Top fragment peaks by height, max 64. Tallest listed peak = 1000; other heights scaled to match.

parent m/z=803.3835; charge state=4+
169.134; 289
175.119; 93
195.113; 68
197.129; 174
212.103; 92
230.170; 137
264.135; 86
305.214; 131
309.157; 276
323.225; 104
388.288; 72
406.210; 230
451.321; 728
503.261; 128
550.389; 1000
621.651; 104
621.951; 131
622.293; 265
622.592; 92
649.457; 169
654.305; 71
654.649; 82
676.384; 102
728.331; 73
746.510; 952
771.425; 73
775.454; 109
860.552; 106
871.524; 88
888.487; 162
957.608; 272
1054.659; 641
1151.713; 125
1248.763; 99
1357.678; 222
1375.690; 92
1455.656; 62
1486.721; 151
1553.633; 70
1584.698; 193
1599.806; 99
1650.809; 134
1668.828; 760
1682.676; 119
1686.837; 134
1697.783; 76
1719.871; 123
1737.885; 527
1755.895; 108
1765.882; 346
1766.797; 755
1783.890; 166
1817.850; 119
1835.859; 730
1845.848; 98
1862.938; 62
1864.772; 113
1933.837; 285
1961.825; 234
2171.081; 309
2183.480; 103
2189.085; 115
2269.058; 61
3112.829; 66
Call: (tmtpro)-AGT(ph)RTDS(ph)REDEIS(ph)PPPPNPVVK(tmtpro)
Posterior probability: 35%
Alternative assignments: (tmtpro)-AGTRT(ph)DS(ph)REDEIS(ph)PPPPNPVVK(tmtpro), 30%
Observed mass: 3209.505 Da
Ions assigned for the first candidate: 451.321 (y1+) | 550.389 (y2+) | 649.457 (y3+) | 746.510 (y4+) | 860.552 (y5+) | 957.608 (y6+) | 1054.659 (y7+) | 1151.713 (y8+) | 1248.763 (y9+) | 1553.633 (b10+) | 1682.676 (b11+) | 1755.895 (y13-NH3+) | 888.487 (b6-H3PO4+) | 1455.656 (b10-H3PO4+) | 728.331 (b10-H3PO4++) | 1584.698 (b11-H3PO4+) | 1697.783 (b12-H3PO4+) | 1864.772 (b13-H3PO4+) | 1961.825 (b14-H3PO4+) | 309.157 (internal PPN) | 406.210 (internal PPPN) | 503.261 (internal PPPPN) | 305.214 (intact tag)

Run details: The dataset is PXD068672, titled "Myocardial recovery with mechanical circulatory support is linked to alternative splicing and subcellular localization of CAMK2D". The sample was sourced from Homo sapiens. The protease used was trypsin. Instrument for these spectra: Q Exactive HF-X. Note that fragments of known charge are reported as if singly charged.